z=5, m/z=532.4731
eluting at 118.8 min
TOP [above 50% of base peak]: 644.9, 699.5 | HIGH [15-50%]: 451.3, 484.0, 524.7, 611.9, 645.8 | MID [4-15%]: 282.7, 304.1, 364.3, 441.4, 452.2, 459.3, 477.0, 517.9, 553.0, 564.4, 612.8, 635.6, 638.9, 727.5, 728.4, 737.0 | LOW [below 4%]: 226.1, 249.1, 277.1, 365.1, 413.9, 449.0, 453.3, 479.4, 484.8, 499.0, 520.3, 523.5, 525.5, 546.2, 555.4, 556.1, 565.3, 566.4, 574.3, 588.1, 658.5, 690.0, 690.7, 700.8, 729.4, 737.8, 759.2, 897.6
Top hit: (tmtpro)-HVEVQVFGDHHGNAVYLFER as its M+1 isotope (tentative, 40%); or (tmtpro)-HVEVQVFGDHHGN(deam)AVYLFER (doubtful, 30%); or (tmtpro)-HVEVQ(deam)VFGDHHGNAVYLFER (doubtful, 10%); or something unlisted (doubtful, 20%)
Annotation, taking the likeliest candidate: y4++ (282.7); y2 (304.1); y5++ (364.3); y6++ (413.9); y3 (451.3); y3 M+1 (452.2); b6++ (499.0); y4 (564.4); y4 M+1 (565.3); y5 (727.5); y5 M+1 (728.4)

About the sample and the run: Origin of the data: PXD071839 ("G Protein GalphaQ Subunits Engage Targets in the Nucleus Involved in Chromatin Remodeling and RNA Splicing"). Sample from Homo sapiens. Recorded for this sample: strain: HEK293A; material: cells; extract: streptavidin pulldown of biotinylated proteins; multiplexed conditions: Galphaq(Q209L)-TurboID, Galphaq(wild type)-TurboID, TurboID-CaaX control. Cleavage enzyme: trypsin. Acquisition: CID on Orbitrap Fusion. Expect fragment mass errors of up to 0.5 m/z.